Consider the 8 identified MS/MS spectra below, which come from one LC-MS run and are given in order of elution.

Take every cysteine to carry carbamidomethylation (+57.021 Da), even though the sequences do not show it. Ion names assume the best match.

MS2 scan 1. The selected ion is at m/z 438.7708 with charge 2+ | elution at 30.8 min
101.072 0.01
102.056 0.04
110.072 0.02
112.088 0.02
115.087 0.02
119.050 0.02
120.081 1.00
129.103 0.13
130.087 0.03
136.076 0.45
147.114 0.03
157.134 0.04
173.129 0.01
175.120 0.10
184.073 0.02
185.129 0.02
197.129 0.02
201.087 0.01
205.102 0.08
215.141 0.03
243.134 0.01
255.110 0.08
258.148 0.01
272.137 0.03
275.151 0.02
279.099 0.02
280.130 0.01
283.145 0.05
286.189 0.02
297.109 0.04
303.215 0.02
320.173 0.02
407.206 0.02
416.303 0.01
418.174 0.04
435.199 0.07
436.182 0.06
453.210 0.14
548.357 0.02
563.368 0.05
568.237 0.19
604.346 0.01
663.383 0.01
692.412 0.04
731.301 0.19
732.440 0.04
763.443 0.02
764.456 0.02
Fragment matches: 175.120 -> y1, 303.215 -> y2, 416.303 -> y3, 563.368 -> y4, 692.412 -> y5, 763.443 -> y6, 185.129 -> b2, 286.189 -> y2-NH3, 157.134 -> a2, 102.056 -> imm(E), 112.088 -> imm(R-NH3), 120.081 -> imm(F)
Best match: LAEFLKR
Estimated probability: 99%
Chemical formula: C41H69N11O10
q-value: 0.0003

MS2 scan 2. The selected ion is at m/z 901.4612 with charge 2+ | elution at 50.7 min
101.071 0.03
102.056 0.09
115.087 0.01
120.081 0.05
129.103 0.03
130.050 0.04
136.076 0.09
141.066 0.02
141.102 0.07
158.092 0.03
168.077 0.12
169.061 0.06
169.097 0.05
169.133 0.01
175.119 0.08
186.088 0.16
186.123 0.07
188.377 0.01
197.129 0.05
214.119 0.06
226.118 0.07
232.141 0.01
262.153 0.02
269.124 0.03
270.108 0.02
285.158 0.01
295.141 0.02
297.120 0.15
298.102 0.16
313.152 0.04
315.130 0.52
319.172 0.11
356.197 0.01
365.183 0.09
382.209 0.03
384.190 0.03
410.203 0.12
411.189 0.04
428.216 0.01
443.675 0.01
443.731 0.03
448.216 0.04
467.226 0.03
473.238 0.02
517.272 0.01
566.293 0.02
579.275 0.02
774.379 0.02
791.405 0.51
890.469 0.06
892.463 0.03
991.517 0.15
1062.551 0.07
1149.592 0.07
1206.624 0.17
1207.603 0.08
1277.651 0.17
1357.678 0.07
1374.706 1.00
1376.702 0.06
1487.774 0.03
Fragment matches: 175.119 -> y1, 262.153 -> y2, 319.172 -> y3, 448.216 -> y4, 791.405 -> y7, 890.469 -> y8, 991.517 -> y9, 1062.551 -> y10, 1149.592 -> y11, 1206.624 -> y12, 1277.651 -> y13, 1374.706 -> y14, 1487.774 -> y15, 186.088 -> b2, 315.130 -> b3, 428.216 -> b4, 774.379 -> y7-NH3, 566.293 -> y11-H2O 2+, 1357.678 -> y14-NH3, 168.077 -> b2-H2O, 169.061 -> b2-NH3, 297.120 -> b3-H2O, 298.102 -> b3-NH3, 410.203 -> b4-H2O, 411.189 -> b4-NH3, 579.275 -> b6-NH3, 101.071 -> a1, 158.092 -> a2, 892.463 -> precursor-H2O 2+, 141.102 -> internal-PA-CO, 169.097 -> internal-PA, 169.133 -> internal-VP-CO, 197.129 -> internal-VP, 226.118 -> internal-PAG, 313.152 -> internal-PAGS, 384.190 -> internal-PAGSA, 473.238 -> internal-PVFE, 102.056 -> imm(E), 120.081 -> imm(F)
Best match: QGELPAGSATVPVFEGSR
Estimated probability: 99%
Chemical formula: C78H124N22O27
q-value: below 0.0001

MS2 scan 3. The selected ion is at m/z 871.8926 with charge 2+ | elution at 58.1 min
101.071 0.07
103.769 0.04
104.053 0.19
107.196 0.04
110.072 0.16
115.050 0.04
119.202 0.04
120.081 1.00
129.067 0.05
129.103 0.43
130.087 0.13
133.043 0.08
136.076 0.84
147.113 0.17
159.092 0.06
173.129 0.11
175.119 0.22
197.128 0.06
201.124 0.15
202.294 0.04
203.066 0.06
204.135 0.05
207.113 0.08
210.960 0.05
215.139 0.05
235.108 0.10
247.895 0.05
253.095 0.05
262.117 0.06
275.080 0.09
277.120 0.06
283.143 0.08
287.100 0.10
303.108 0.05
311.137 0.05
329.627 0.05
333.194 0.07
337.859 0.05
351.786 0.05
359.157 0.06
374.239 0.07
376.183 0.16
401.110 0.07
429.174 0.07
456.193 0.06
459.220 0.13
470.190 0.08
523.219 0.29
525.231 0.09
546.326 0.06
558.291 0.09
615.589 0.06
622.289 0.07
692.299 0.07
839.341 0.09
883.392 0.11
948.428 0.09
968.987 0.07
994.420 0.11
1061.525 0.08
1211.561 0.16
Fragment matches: 147.113 -> y1, 376.183 -> y3, 523.219 -> y4, 622.289 -> y5, 883.392 -> y7, 201.124 -> b2, 129.103 -> y1-H2O, 130.087 -> y1-NH3, 359.157 -> y3-NH3, 459.220 -> y4-CH4SO, 558.291 -> y5-CH4SO, 994.420 -> y8-H2O, 1061.525 -> y9-CH4SO, 470.190 -> b5-NH3, 173.129 -> a2, 287.100 -> internal-DNG, 104.053 -> imm(M), 120.081 -> imm(F)
Best match: LSDNGMLENFVM[+15.9949]NDK
Estimated probability: 90%
Chemical formula: C72H115N19O27S2
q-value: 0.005

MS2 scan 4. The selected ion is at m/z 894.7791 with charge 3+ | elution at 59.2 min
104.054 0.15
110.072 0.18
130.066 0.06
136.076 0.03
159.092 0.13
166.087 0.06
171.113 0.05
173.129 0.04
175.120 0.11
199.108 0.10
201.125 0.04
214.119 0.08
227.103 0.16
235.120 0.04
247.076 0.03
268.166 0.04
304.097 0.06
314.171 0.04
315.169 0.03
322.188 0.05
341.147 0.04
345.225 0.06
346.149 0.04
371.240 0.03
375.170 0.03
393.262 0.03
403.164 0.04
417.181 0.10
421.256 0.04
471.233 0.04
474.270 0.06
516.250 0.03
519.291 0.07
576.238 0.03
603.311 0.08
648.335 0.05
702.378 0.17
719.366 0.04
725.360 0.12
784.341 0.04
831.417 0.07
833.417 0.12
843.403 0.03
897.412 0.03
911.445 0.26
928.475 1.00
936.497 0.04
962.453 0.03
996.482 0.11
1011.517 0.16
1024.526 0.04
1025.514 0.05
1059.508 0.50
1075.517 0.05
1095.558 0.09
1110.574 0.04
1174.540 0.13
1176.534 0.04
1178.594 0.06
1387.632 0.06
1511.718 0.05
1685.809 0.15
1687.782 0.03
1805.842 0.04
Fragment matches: 175.120 -> y1, 519.291 -> y5, 648.335 -> y6, 719.366 -> y7, 833.417 -> y8, 962.453 -> y9, 1059.508 -> y10, 1174.540 -> y11, 1387.632 -> y13, 725.360 -> b7, 911.445 -> b8, 1024.526 -> b9, 1095.558 -> b10, 1178.594 -> b11-H2O, 315.169 -> internal-TVN, 341.147 -> internal-PEN, 159.092 -> imm(W)
Best match: VPGTQNQWLATVNVDPENAEATATR
Estimated probability: 99%
Chemical formula: C114H180N34O41
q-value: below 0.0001
Probable second peptide in the scan: LGMDVVLAHPEGYEVM[+15.9949]PEVEEVAR, 3+, precursor 895.77. Ions: 171.113 -> b2, 345.225 -> y3, 417.181 -> b4, 474.270 -> y4, 516.250 -> b5, 603.311 -> y5, 702.378 -> y6, 928.475 -> y8, 936.497 -> b9, 1075.517 -> y9, 1511.718 -> b14

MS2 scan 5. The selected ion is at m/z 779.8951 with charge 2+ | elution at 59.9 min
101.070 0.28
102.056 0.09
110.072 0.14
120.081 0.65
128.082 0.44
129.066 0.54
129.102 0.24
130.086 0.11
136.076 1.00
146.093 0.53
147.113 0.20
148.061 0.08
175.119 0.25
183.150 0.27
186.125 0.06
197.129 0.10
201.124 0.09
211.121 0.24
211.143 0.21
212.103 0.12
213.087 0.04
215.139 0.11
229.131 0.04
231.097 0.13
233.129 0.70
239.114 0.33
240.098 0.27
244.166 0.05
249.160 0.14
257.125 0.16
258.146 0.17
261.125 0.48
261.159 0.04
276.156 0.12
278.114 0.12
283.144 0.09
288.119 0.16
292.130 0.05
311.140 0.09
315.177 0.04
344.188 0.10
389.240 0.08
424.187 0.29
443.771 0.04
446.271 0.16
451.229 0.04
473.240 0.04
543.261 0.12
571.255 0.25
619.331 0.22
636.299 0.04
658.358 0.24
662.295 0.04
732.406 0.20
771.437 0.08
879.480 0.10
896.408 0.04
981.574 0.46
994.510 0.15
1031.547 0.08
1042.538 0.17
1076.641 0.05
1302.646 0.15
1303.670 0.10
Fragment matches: 147.113 -> y1, 276.156 -> y2, 389.240 -> y3, 619.331 -> y5, 879.480 -> y7, 1042.538 -> y8, 257.125 -> b2, 129.102 -> y1-H2O, 130.086 -> y1-NH3, 258.146 -> y2-H2O, 239.114 -> b2-H2O, 240.098 -> b2-NH3, 662.295 -> b5-H2O, 101.070 -> a1, 229.131 -> a2, 424.187 -> internal-PYY, 571.255 -> internal-PYYF, 102.056 -> imm(E), 120.081 -> imm(F), 136.076 -> imm(Y)
Best match: QQPYYFITEIEK
Estimated probability: 99%
Chemical formula: C74H107N15O22
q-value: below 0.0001

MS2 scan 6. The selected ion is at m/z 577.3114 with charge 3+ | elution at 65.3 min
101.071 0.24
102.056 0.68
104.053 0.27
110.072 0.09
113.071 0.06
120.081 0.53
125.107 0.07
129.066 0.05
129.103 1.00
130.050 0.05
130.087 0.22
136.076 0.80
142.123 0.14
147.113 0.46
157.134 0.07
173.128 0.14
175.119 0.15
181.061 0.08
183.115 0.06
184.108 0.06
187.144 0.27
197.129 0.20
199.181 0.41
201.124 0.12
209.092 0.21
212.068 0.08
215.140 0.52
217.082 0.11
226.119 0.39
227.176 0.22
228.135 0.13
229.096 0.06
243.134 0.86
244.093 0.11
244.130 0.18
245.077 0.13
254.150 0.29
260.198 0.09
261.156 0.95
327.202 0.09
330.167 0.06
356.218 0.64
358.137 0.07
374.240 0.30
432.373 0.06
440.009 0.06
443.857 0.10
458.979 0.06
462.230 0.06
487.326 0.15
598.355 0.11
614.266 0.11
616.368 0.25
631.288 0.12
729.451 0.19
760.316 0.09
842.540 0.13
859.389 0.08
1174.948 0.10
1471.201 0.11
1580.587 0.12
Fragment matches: 147.113 -> y1, 261.156 -> y2, 374.240 -> y3, 487.326 -> y4, 616.368 -> y5, 729.451 -> y6, 842.540 -> y7, 215.140 -> b2, 631.288 -> b6, 129.103 -> y1-H2O, 130.087 -> y1-NH3, 244.130 -> y2-NH3, 598.355 -> y5-H2O, 197.129 -> b2-H2O, 254.150 -> b3-H2O, 614.266 -> b6-NH3, 187.144 -> a2, 199.181 -> internal-LL-CO, 227.176 -> internal-LL, 228.135 -> internal-LN, 229.096 -> internal-NN, 243.134 -> internal-LE, 244.093 -> internal-NE, 356.218 -> internal-LLE, 358.137 -> internal-NNE, 101.071 -> imm(Q), 102.056 -> imm(E), 104.053 -> imm(M)
Best match: LTGMNNEQLLELLNK
Estimated probability: 99%
Chemical formula: C74H128N20O25S
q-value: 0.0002

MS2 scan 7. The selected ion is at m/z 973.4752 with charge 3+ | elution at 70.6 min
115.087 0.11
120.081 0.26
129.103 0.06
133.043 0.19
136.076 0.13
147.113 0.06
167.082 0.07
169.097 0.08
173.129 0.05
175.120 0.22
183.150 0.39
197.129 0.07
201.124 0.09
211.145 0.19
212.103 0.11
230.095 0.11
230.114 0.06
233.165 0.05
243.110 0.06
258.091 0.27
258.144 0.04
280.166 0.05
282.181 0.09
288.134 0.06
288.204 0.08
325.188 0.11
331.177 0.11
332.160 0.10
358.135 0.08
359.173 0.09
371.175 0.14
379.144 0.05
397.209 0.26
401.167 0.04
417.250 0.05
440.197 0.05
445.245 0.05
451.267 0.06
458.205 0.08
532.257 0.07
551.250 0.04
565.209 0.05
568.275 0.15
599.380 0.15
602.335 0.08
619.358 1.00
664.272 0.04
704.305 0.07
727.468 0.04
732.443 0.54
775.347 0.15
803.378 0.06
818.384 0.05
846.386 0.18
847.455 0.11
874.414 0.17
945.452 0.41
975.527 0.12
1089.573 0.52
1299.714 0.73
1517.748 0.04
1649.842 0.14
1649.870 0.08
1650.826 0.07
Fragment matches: 175.120 -> y1, 288.204 -> y2, 451.267 -> y3, 619.358 -> y5, 732.443 -> y6, 975.527 -> y8, 1089.573 -> y9, 1299.714 -> y11, 197.129 -> b2, 803.378 -> b7, 874.414 -> b8, 945.452 -> b9, 602.335 -> y5-NH3, 169.097 -> internal-AP, 173.129 -> internal-IS-CO, 183.150 -> internal-PL-CO, 201.124 -> internal-IS, 211.145 -> internal-PL, 230.095 -> internal-PC-CO, 243.110 -> internal-NQ, 258.091 -> internal-PC, 258.144 -> internal-ISG, 282.181 -> internal-PLA, 325.188 -> internal-PIN, 332.160 -> internal-PAY, 358.135 -> internal-NQD, 371.175 -> internal-PCI, 379.144 -> internal-CFA, 397.209 -> internal-PLAD, 445.245 -> internal-IPAY, 458.205 -> internal-PCIS, 568.275 -> internal-PINQD, 704.305 -> internal-PLADCF, 120.081 -> imm(F), 133.043 -> imm(C(cam)), 136.076 -> imm(Y)
Best match: VPLADCFAAPCISGCPINQDIPAYIR
Estimated probability: 99%
Chemical formula: C128H200N34O38S3
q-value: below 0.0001
Probable second peptide in the scan: AGTFISLESTTYPTTTEDFMKPIIEK, 3+, precursor 974.16. Ions: 147.113 -> y1, 230.114 -> b3, 599.380 -> y5, 727.468 -> y6, 1649.842 -> y14

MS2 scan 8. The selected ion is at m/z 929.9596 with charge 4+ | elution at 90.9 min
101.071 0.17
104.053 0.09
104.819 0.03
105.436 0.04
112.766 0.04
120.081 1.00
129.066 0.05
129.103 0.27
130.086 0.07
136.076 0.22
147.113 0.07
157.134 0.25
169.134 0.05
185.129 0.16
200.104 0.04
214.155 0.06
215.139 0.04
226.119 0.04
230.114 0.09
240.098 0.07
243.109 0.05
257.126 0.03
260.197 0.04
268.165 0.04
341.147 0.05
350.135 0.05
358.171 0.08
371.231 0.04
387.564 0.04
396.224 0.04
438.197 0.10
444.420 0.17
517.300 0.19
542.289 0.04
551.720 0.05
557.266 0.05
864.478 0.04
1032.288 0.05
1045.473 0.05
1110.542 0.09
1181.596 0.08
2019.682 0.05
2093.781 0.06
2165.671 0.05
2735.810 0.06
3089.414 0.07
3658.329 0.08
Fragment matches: 147.113 -> y1, 260.197 -> y2, 517.300 -> y4, 864.478 -> y7, 1110.542 -> y9, 1181.596 -> y10, 185.129 -> b2, 542.289 -> b5, 129.103 -> y1-H2O, 130.086 -> y1-NH3, 371.231 -> y3-NH3, 268.165 -> b3-H2O, 396.224 -> b4-H2O, 157.134 -> a2, 200.104 -> internal-QA, 215.139 -> internal-LT, 226.119 -> internal-PQ, 230.114 -> internal-TQ, 243.109 -> internal-NQ, 257.126 -> internal-QQ, 341.147 -> internal-PQD, 350.135 -> internal-DYA, 358.171 -> internal-TQQ, 438.197 -> internal-PPQD, 101.071 -> imm(Q), 104.053 -> imm(M), 120.081 -> imm(F), 136.076 -> imm(Y)
Best match: ALTQQLMDSGFIKEPPQDFFNQAMDYAIEQIK
Estimated probability: 90%
Chemical formula: C167H254N40O52S2
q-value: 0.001

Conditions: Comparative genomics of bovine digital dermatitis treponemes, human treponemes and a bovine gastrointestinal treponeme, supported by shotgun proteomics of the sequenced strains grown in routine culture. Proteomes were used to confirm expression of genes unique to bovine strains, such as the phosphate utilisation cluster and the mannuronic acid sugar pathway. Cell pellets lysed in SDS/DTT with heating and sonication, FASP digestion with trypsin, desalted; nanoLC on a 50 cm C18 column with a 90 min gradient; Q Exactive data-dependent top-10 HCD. Conditions of this sample: material: cell pellet. Digestion protease: trypsin. Instrument = Q Exactive.